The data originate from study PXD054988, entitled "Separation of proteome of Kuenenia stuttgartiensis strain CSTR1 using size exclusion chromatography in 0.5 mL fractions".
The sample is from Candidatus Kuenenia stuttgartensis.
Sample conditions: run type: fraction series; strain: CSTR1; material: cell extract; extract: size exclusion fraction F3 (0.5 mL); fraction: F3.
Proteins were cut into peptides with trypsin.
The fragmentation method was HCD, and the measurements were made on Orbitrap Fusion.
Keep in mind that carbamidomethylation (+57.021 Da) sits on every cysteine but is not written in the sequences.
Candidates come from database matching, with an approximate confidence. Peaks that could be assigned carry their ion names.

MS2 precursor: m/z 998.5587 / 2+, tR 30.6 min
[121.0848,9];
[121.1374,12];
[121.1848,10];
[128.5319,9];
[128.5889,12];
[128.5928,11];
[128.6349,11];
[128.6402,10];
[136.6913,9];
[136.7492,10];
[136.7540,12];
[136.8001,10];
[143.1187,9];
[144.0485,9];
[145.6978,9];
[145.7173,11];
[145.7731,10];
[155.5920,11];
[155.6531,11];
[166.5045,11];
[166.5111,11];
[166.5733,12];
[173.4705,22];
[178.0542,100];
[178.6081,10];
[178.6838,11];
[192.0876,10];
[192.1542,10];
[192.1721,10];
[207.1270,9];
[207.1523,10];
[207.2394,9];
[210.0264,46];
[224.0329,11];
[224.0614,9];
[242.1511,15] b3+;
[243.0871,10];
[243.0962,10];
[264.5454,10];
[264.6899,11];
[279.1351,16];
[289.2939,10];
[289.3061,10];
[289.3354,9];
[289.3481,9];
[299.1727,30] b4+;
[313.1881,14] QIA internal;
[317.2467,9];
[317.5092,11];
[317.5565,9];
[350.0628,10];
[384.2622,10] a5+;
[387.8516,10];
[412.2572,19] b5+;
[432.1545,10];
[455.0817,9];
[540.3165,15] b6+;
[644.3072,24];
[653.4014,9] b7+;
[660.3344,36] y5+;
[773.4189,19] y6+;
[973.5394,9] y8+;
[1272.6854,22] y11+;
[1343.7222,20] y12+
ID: AAVGIQIAGLETVIKEQQQ (prob. 99%)
Formula: C87H150N24O29
Monoisotopic mass: 1995.1001 Da
Error: +1.4 ppm
Intensity explained: 24%
Source protein: Exonuclease SbcC (KsCSTR_07100, Q1PZM2)
Organism: Kuenenia stuttgartiensis
Precursor neutral mass: 1995.103 Da
Peptide ends: one end was not made by the enzyme